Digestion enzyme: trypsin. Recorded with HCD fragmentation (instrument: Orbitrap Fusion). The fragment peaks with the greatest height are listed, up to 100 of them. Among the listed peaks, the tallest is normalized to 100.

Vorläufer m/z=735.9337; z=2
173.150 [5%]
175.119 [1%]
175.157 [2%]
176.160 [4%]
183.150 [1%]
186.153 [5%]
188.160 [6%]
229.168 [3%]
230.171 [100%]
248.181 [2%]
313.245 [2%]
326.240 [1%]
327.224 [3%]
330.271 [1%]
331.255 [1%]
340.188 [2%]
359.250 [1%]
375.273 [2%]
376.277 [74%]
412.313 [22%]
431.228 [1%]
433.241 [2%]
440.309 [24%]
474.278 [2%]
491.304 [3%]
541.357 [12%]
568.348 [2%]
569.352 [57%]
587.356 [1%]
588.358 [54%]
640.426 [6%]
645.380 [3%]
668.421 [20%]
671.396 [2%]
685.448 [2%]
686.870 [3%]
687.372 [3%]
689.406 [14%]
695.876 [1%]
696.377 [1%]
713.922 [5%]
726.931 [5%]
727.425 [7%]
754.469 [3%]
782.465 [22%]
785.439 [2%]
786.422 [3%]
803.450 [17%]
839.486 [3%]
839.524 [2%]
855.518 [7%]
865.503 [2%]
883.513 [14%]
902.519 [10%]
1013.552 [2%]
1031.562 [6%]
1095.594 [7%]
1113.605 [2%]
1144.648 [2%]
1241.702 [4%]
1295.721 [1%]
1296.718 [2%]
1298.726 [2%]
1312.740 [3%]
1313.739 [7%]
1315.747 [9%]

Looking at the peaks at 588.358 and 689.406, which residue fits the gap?
Observed difference: 101.048. Matching residue: threonine (T). Residue mass: 101.048.

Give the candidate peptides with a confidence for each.
(tmt)-PIEVNTPDK(tmt)
Assignment confidence: 0.99
Next best: -

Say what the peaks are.
230.17 (whole tag) | 376.28 (y1) | 569.35 (b3) | 588.36 (y3) | 440.31 (b2) | 782.47 (b5) | 412.31 (a2) | 668.42 (b4) | 803.45 (y5) | 689.41 (y4) | 883.51 (b6) | 541.36 (a3) | 902.52 (y6) | 1095.59 (b8) | 727.43 (precursor-NH3^2) | 855.52 (a6) | 1031.56 (y7) | 640.43 (a4) | 726.93 (precursor-H2O^2) | 754.47 (a5) | 327.22 (b1) | 491.30 (y2) | 786.42 (y5-NH3) | 865.50 (b6-H2O) | 474.28 (y2-NH3) | 1144.65 (y8) | 671.40 (y4-H2O) | 785.44 (y5-H2O) | 1013.55 (y7-H2O) | 359.25 (y1-NH3)

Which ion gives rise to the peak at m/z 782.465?
The peak at m/z 782.465 is b5: the first 5 residues (PIEVN), charge 1+.